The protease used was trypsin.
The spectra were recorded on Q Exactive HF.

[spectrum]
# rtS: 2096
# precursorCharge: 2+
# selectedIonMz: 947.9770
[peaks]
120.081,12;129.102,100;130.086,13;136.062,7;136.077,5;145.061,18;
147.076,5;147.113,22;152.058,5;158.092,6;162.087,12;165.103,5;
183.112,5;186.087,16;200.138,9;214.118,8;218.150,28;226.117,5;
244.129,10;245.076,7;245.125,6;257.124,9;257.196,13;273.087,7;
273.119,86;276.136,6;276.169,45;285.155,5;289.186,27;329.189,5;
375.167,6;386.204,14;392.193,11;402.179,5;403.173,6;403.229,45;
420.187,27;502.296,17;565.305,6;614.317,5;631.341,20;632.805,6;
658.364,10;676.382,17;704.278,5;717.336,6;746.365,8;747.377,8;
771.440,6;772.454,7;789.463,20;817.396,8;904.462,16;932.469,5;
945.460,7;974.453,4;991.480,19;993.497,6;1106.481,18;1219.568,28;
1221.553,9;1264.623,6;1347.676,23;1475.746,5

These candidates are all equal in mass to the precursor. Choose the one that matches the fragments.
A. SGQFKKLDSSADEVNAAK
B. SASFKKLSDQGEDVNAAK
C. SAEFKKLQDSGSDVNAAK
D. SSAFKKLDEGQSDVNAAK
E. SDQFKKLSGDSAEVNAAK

SGQFKKLDSSADEVNAAK, listed as A.

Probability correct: 0.99
Fragment assignments: {"immonium F": 120.081, "y1-H2O": 129.102, "y1-NH3": 130.086, "b2": 145.061, "y1": 147.113, "internal GQ-CO": 158.092, "internal GQ": 186.087, "y2-H2O": 200.138, "internal VN": 214.118, "y2": 218.150, "internal DE": 245.076, "a3": 245.125, "internal NAA": 257.124, "internal KK": 257.196, "b3": 273.119, "internal QF": 276.136, "internal FK": 276.169, "internal VNA": 285.155, "y3": 289.186, "y4-NH3": 386.204, "a4": 392.193, "b4-H2O": 402.179, "y4": 403.229, "b4": 420.187, "y5": 502.296, "y6-NH3": 614.317, "y6": 631.341, "b12^2": 632.805, "b6-H2O": 658.364, "b6": 676.382, "y7": 746.365, "b7-H2O": 771.440, "b7": 789.463, "y8": 817.396, "y17^2": 904.462, "y10-NH3": 974.453, "y10": 991.480, "y11": 1106.481, "y12": 1219.568, "b12": 1264.623, "y13": 1347.676}